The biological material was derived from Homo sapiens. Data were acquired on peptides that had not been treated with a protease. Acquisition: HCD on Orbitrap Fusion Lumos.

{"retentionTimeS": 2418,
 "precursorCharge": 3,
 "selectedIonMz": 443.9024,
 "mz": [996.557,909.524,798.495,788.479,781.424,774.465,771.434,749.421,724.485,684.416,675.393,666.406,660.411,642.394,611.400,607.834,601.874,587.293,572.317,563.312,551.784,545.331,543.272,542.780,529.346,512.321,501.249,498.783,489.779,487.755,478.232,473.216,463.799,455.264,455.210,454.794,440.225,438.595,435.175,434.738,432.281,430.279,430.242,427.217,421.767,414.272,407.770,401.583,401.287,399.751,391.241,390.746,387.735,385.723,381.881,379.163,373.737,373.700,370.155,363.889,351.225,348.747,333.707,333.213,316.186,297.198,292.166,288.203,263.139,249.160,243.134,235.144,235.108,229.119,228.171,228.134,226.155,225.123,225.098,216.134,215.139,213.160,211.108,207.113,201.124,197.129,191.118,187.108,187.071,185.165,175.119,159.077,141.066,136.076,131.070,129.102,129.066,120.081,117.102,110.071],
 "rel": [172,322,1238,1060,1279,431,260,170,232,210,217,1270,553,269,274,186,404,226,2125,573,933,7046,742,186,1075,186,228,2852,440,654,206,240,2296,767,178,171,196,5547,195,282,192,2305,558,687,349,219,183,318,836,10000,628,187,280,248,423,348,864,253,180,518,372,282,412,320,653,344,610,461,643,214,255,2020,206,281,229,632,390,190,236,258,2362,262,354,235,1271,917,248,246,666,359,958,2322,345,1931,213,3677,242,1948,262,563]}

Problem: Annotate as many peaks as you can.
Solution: {"y8²⁺": 498.783, "a2": 159.077, "y9²⁺": 572.317, "F immonium": 120.081, "y5": 666.406, "y4": 529.346, "y1": 175.119, "y3": 401.287, "y7²⁺": 455.264, "b2": 187.071, "y9-H2O²⁺": 563.312, "H immonium": 110.071, "y2": 288.203, "y8-H2O²⁺": 489.779, "y9³⁺": 381.881, "y5²⁺": 333.707, "y7": 909.524, "FSKD internal": 478.232, "y4-NH3": 512.321, "y10²⁺": 607.834, "y8": 996.557}

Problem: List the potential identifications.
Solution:
#1 DAFSKDHQLLR, probability 0.99